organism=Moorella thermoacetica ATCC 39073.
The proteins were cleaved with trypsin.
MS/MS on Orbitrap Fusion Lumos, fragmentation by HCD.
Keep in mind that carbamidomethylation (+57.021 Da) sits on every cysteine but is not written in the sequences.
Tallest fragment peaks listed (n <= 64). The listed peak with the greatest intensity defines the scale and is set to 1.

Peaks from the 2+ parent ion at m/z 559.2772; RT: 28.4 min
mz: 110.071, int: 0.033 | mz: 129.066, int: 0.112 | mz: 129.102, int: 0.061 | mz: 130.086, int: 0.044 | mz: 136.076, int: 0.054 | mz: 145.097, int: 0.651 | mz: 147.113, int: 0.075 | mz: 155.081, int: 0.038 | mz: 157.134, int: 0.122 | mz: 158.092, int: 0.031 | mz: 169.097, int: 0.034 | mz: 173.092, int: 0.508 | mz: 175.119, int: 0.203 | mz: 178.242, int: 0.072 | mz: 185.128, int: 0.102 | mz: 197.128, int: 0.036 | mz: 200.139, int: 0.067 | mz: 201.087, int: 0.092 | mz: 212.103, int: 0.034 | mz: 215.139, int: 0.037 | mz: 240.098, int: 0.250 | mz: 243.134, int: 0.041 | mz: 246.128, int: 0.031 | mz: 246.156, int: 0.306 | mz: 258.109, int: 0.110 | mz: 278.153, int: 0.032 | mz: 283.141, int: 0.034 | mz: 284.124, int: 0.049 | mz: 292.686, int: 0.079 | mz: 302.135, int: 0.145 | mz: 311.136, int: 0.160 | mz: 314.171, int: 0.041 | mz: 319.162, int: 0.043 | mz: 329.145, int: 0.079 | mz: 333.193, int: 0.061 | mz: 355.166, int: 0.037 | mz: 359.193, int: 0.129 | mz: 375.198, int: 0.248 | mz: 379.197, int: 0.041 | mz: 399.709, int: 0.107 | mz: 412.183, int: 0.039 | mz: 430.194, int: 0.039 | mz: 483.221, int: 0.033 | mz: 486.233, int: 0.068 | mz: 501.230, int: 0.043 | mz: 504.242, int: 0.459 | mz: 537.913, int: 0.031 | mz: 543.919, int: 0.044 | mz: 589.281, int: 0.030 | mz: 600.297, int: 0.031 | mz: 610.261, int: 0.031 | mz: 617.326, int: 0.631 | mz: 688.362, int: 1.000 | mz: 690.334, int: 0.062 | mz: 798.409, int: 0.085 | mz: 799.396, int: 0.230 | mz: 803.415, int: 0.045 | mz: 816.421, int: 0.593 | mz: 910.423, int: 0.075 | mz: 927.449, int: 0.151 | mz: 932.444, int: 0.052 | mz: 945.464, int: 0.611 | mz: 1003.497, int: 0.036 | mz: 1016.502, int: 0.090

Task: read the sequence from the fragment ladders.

The precursor sits at m/z 559.2772 with charge 2+, so the neutral mass is 1116.540 Da.

y-ion series, C-terminus onward, starting at 19.018 (water plus a proton):
y1 175.119: +156.101 = R
y2 246.156: +71.037 = A
y3 375.198: +129.042 = E
y4 504.242: +129.044 = E
y5 617.326: +113.084 = L/I
y6 688.362: +71.036 = A
y7 816.421: +128.059 = Q
y8 945.464: +129.043 = E
y9 1016.502: +71.038 = A
End of the y ladder to MH+: 101.05 = T

b series | from N-terminus | start H+ (1.007):
b2 173.092: +172.085 = a mass that would fit A + T
b3 302.135: +129.043 = E
b4 430.194: +128.059 = Q
b5 501.230: +71.036 = A

The peptide in the match is TAEQALEEAR, at 1116.541 Da by calculation. The ladders do not distinguish L from I.

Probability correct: 99%
Peaks accounted for:
y1: 175.119
y2: 246.156
y3: 375.198
y4: 504.242
y5: 617.326
y6: 688.362
y7: 816.421
y8: 945.464
y9: 1016.502
b2: 173.092
b3: 302.135
b4: 430.194
b5: 501.230
y1-NH3: 158.092
y4-H2O: 486.233
y5-NH3: 600.297
y7-H2O: 798.409
y7-NH3: 799.396
y7-H2O++: 399.709
y8-H2O: 927.449
b2-H2O: 155.081
b3-H2O: 284.124
b4-H2O: 412.183
b5-H2O: 483.221
a2: 145.097
int(AL-CO): 157.134
int(AL): 185.128
int(AE): 201.087
int(LE-CO): 215.139
int(EQ-H2O): 240.098
int(LE): 243.134
int(EQ): 258.109
int(AEQ-H2O): 311.136
int(ALE): 314.171
int(AEQ): 329.145